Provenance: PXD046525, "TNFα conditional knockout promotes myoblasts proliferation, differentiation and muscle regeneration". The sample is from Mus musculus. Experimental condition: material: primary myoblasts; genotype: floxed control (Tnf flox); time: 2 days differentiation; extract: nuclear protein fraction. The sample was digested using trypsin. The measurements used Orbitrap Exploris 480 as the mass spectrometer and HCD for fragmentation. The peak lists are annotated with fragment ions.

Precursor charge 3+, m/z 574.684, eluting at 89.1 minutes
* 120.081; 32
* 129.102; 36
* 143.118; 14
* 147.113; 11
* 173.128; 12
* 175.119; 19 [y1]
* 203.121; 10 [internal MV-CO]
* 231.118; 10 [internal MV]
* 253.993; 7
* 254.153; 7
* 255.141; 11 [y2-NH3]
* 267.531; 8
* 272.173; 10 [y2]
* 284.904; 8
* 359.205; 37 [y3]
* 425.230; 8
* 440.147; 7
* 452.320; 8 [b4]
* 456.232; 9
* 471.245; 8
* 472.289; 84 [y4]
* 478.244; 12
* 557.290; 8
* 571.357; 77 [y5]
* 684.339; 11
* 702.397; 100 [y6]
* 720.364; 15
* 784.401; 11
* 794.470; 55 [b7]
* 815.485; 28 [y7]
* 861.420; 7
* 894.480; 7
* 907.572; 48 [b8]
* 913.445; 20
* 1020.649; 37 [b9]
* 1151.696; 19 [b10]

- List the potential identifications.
  KPLLLNDLLMVLSPR
Probability correct: 99%
Runners-up: none in contention

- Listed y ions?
  y1, y2, y3, y4, y5, y6 and y7.

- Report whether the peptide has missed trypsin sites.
  Zero missed sites.